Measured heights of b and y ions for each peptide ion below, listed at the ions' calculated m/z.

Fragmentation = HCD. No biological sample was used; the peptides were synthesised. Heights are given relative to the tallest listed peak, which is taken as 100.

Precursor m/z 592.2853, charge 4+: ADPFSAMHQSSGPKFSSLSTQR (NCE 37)
1. 778.405,100 (y7)
2. 925.474,82 (y8)
3. 691.357,70 (y13++)
4. 691.373,70 (y6)
5. 491.257,56 (y4)
6. 175.119,55 (y1)
7. 187.071,28 (b2)
8. 604.325,28 (y11++)
9. 604.341,28 (y5)
10. 823.916,28 (y15++)
11. 755.386,25 (y14++)
12. 968.471,22 (y18++)
13. 404.225,20 (y3)
14. 647.841,20 (y12++)
15. 645.983,16 (y18+++)
16. 695.006,16 (y19+++)
17. 889.436,14 (y16++)
18. 246.132,13 (y4++)
19. 1150.621,11 (y10)
20. 924.955,11 (y17++)
21. 1294.675,10 (y12)
22. 1381.707,10 (y13)
23. 527.288,9 (y9++)

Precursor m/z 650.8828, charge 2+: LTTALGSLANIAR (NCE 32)
1. 801.458,100 (y8)
2. 215.139,36 (b2)
3. 175.119,33 (y1)
4. 914.542,32 (y9)
5. 1086.627,18 (y11)
6. 544.320,17 (y5)
7. 744.436,13 (y7)
8. 985.579,13 (y10)
9. 657.404,12 (y6)
10. 387.224,11 (b4)
11. 473.283,9 (y4)
12. 359.240,5 (y3)

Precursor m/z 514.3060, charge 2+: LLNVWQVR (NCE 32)
1. 801.437,100 (y6)
2. 588.325,59 (y4)
3. 227.175,24 (b2)
4. 687.394,24 (y5)
5. 341.218,19 (b3)
6. 402.246,12 (y3)
7. 914.521,11 (y7)
8. 175.119,8 (y1)
9. 274.187,5 (y2)
10. 440.287,2 (b4)
11. 344.200,1 (y5++)
12. 457.764,1 (y7++)
13. 294.666,1 (y4++)
14. 401.222,1 (y6++)
15. 626.366,1 (b5)
16. 754.425,1 (b6)

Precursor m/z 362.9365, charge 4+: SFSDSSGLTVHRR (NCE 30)
1. 419.754,100 (y7++)
2. 334.701,68 (y5++)
3. 175.119,46 (y1)
4. 463.270,35 (y8++)
5. 235.108,32 (b2)
6. 391.243,25 (y6++)
7. 506.786,25 (y9++)
8. 468.279,11 (y3)
9. 284.177,11 (y4++)
10. 322.140,5 (b3)
11. 234.643,5 (y3++)

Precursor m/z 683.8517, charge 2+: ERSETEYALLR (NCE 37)
1. 175.119,100 (y1)
2. 619.330,54 (y10++)
3. 1081.552,53 (y9)
4. 966.416,48 (b8)
5. 635.388,44 (y5)
6. 732.316,44 (b6)
7. 865.478,41 (y7)
8. 1079.500,33 (b9)
9. 895.379,22 (b7)
10. 764.430,21 (y6)
11. 286.151,18 (b2)
12. 472.324,18 (y4)
13. 994.520,16 (y8)
14. 288.203,12 (y2)
15. 401.287,11 (y3)
16. 502.226,10 (b4)
17. 1192.584,10 (b10)
18. 373.183,7 (b3)
19. 448.193,5 (b7++)
20. 603.273,5 (b5)
21. 483.712,5 (b8++)
22. 366.662,2 (b6++)

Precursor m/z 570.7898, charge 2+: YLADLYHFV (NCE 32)
1. 864.425,100 (y7)
2. 402.214,72 (y3)
3. 277.155,61 (b2)
4. 793.388,24 (y6)
5. 977.509,19 (y8)
6. 565.277,19 (y4)
7. 678.361,16 (y5)
8. 463.219,10 (b4)
9. 265.155,9 (y2)
10. 348.192,5 (b3)
11. 576.303,3 (b5)
12. 876.425,2 (b7)

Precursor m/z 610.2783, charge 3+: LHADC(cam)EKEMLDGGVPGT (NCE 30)
1. 274.140,100 (y3)
2. 251.150,48 (b2)
3. 728.813,10 (b13++)
4. 726.288,8 (b6)
5. 322.187,7 (b3)
6. 778.348,6 (b14++)
7. 557.736,6 (b9++)
8. 437.214,5 (b4)
9. 120.066,5 (y1)
10. 671.792,5 (b11++)
11. 854.383,5 (b7)
12. 983.425,5 (b8)
13. 1227.550,5 (b10)
14. 177.087,4 (y2)
15. 614.278,4 (b10++)
16. 597.245,3 (b5)
17. 1114.466,3 (b9)
18. 492.216,3 (b8++)
19. 855.385,3 (b16++)
20. 1456.620,3 (b13)
21. 700.303,2 (b12++)

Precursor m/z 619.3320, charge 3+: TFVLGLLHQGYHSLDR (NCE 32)
1. 698.360,100 (y12++)
2. 754.902,98 (y13++)
3. 249.123,90 (b2)
4. 804.436,81 (y14++)
5. 556.765,60 (y9++)
6. 847.406,36 (y7)
7. 975.464,32 (y8)
8. 348.192,27 (b3)
9. 613.307,27 (y10++)
10. 1112.523,24 (y9)
11. 175.119,17 (y1)
12. 669.849,12 (y11++)
13. 490.262,12 (y4)
14. 627.321,11 (y5)
15. 1225.607,6 (y10)
16. 790.384,5 (y6)
17. 877.970,5 (y15++)
18. 488.236,4 (y8++)
19. 290.146,3 (y2)
20. 403.230,2 (y3)
21. 314.164,2 (y5++)
22. 518.297,2 (b5)
23. 1066.604,2 (b10)
24. 1395.713,2 (y12)
25. 461.276,1 (b4)
26. 631.381,1 (b6)
27. 1229.668,1 (b11)
28. 424.206,1 (y7++)

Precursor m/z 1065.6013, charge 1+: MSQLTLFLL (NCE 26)
1. 934.507,100 (b8)
2. 674.354,62 (b6)
3. 561.270,46 (b5)
4. 460.222,35 (b4)
5. 347.138,23 (b3)

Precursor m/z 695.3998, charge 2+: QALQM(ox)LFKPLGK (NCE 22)
1. 414.271,100 (y4)
2. 595.852,49 (y10++)
3. 542.366,30 (y5)
4. 313.187,26 (b3)
5. 689.434,23 (y6)
6. 848.433,23 (b7)
7. 631.370,22 (y11++)
8. 1077.613,21 (y9)
9. 976.528,21 (b8)
10. 204.134,20 (y2)
11. 949.554,19 (y8)
12. 200.103,17 (b2)
13. 1190.697,15 (y10)
14. 802.519,14 (y7)
15. 701.365,12 (b6)
16. 147.113,10 (y1)
17. 1186.665,10 (b10)
18. 441.246,9 (b4)
19. 539.310,8 (y9++)
20. 622.347,8 (b11++)
21. 588.281,7 (b5)
22. 1243.687,7 (b11)
23. 317.218,5 (y3)
24. 593.836,4 (b10++)